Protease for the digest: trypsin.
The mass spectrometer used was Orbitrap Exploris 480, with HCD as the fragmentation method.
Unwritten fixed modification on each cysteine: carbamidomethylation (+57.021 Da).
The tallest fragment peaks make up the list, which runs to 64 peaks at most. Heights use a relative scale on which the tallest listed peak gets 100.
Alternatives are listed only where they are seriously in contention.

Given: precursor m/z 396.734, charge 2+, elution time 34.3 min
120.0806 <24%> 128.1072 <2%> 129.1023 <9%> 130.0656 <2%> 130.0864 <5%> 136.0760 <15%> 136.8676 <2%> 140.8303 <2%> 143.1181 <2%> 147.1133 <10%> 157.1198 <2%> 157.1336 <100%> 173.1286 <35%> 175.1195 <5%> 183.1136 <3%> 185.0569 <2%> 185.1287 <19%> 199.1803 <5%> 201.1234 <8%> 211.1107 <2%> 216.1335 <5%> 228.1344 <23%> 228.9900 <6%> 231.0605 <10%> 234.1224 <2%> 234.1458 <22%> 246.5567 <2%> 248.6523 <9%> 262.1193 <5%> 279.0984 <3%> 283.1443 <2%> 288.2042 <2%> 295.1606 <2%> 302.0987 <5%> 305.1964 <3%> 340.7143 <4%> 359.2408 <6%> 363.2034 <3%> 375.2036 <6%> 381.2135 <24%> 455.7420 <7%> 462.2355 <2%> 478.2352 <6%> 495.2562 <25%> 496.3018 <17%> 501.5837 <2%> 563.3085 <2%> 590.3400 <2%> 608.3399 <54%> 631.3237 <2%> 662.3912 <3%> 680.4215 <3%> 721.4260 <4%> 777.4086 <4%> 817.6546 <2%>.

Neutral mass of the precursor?
(m/z − 1.00728) × 2 = 791.453 Da.

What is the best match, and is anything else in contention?
AIINFSK
Confidence: secure, 99%

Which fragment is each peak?
mz,ion
120.08,immonium F
129.10,y1-H2O+
130.09,y1-NH3+
147.11,y1+
157.13,a2+
185.13,b2+
216.13,y2-H2O+
228.13,IN internal
234.12,NF-CO internal
234.15,y2+
262.12,NF internal
363.20,y3-H2O+
375.20,INF internal
381.21,y3+
462.24,INFS internal
478.24,y4-NH3+
495.26,y4+
608.34,y5+
721.43,y6+

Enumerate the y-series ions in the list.
y1, y2, y3, y4, y5 and y6.

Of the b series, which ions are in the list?
b2.

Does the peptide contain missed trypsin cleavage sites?
No missed sites.